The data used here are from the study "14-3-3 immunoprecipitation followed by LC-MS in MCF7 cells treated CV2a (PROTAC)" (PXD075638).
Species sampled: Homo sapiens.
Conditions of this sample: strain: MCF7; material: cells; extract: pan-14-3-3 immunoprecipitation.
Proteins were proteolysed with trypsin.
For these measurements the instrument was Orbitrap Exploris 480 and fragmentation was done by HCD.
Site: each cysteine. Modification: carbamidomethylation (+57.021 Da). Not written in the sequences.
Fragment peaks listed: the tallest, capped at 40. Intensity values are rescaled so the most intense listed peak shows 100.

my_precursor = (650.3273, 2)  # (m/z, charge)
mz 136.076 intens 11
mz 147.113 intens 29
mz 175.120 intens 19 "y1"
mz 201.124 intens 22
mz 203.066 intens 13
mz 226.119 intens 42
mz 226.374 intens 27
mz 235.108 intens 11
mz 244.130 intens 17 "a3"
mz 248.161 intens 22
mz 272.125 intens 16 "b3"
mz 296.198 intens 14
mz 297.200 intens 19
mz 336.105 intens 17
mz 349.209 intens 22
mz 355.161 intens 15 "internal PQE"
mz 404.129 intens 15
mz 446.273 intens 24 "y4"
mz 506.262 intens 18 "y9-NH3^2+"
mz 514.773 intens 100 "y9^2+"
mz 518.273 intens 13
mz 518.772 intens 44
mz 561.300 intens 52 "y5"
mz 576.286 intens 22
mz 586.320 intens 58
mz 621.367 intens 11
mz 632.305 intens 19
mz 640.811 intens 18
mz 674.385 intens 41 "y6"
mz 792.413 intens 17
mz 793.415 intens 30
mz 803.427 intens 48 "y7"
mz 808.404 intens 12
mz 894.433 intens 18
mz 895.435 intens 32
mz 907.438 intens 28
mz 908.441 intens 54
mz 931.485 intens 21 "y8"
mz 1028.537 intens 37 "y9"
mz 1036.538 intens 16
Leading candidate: VGDPQELN(+0.98)GITR
Match confidence: confident, 99%
Modified residues: deamidation on N8; Formula: C54H90N16O21; Calculated monoisotopic mass: 1298.6466 Da; Precursor error: -5.1 ppm; Bond coverage: 7 of 11; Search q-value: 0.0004; Organism: Homo sapiens; Measured neutral mass: 1298.640 Da; Residues whose order the peaks leave open: V1-D3, G9-T11